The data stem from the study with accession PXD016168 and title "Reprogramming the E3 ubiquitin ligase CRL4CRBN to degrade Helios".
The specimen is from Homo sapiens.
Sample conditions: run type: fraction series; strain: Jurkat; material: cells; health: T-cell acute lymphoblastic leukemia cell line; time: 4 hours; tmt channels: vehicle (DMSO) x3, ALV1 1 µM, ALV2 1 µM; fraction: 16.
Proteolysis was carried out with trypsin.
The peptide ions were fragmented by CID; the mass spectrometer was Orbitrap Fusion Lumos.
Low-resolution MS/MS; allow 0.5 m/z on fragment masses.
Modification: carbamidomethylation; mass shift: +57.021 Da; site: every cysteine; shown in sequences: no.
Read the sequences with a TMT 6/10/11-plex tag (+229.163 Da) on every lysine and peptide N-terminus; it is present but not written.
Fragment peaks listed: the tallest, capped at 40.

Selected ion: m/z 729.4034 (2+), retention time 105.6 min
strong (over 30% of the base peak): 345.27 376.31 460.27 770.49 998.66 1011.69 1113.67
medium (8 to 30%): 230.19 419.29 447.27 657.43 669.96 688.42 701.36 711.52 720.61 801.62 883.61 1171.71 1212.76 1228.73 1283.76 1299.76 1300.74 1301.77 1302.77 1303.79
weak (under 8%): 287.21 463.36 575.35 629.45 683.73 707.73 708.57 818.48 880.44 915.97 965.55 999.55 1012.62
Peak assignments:
* 345.27 = y3 +VAR
* 460.27 = y4 +D
* 575.35 = y5 +D
* 688.42 = y6 +L
* 801.62 = y7 +L
* 1011.69 = y9 +PL
* 1171.71 = y10 +C
* 287.21 = b1 +G
* 447.27 = b2 +C
* 657.43 = b4 +PL
* 770.49 = b5 +L
* 883.61 = b6 +L
* 998.66 = b7 +D
* 1113.67 = b8 +D
* 1212.76 = b9 +V
* 1283.76 = b10 +A
* 419.29 = a2
* 629.45 = a4
* 720.61 = precursor-H2O++
* 999.55 = b7 13C
* 1012.62 = y9 13C
Best candidate: GCPLLLDDVAR
Conf.: near certain
Modified residues: only the fixed ones | Chemical formula: C60[13C]4H109N16[15N]O19S | Monoisotopic mass: 1456.7911 Da | Backbone bonds with an ion: 9 of 10 | Species: Homo sapiens | Precursor neutral mass: 1456.792 Da | Termini: one end was not made by the enzyme